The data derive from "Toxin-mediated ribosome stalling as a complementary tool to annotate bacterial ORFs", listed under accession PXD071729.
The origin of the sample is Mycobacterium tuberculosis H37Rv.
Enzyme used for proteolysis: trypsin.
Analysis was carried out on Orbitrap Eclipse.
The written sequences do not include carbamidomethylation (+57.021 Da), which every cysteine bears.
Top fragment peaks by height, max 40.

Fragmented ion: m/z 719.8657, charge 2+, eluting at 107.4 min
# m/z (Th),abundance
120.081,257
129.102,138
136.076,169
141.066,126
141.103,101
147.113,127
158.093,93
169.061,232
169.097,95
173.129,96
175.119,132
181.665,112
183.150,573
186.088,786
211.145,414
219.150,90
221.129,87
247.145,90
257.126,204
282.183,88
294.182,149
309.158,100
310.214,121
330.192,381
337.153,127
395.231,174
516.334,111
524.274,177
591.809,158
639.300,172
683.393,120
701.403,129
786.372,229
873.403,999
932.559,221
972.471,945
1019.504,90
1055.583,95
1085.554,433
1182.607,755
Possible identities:
* ANAPLVSFDETFK [almost certain, 99%]
Calculated monoisotopic mass: 1437.7140 Da; Explained intensity: 78%; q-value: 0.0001; Precursor neutral mass: 1437.717 Da; Order taken from the database: A1-N2
Ion assignments:
120.081,imm F
129.102,y1-H2O
141.103,int(AP-CO)
147.113,y1
158.093,a2
169.061,b2-NH3
169.097,int(AP)
183.150,int(PL-CO)
186.088,b2
211.145,int(PL)
257.126,b3
282.183,int(APL)
294.182,y2
310.214,int(PLV)
337.153,b4-NH3
395.231,y3
524.274,y4
591.809,y10++
639.300,y5
786.372,y6
873.403,y7
972.471,y8
1085.554,y9
1182.607,y10